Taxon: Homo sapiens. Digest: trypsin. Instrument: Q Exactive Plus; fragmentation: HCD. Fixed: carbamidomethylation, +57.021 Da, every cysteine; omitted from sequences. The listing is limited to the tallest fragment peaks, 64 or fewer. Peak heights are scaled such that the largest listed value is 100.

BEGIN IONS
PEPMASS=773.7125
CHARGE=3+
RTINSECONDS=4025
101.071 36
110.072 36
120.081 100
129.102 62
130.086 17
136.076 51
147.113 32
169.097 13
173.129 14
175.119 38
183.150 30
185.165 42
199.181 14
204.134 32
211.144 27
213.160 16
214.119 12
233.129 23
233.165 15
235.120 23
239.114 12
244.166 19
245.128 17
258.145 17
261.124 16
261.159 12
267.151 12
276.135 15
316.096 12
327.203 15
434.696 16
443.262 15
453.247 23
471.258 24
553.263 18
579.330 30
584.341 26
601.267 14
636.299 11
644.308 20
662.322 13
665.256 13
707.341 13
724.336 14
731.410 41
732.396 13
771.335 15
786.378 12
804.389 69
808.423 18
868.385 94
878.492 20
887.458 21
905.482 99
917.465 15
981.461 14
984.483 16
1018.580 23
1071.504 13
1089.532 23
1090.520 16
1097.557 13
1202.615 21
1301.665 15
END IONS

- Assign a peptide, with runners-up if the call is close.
  KENVIFFQQGM[Oxidation]LPAM[Oxidation]SFDGK
P(correct): 0.99

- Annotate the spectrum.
  147.11 y1, 204.13 y2, 553.26 y5, 771.34 y7, 868.39 y8, 434.70 y8 2+, 981.46 y9, 258.15 b2, 471.26 b4, 584.34 b5, 731.41 b6, 129.10 y1-H2O, 130.09 y1-NH3, 636.30 y6-CH4SO, 707.34 y7-CH4SO, 804.39 y8-CH4SO, 453.25 b4-H2O, 443.26 a4, 327.20 int NVI, 665.26 int PAM[Oxidation]SFD, 101.07 Imm-Q, 120.08 Imm-F

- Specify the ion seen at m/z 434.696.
  Identity of m/z 434.696: y8 2+ - the last 8 residues (PAMSFDGK), charge 2+.

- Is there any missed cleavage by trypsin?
  The count is 1, after K1.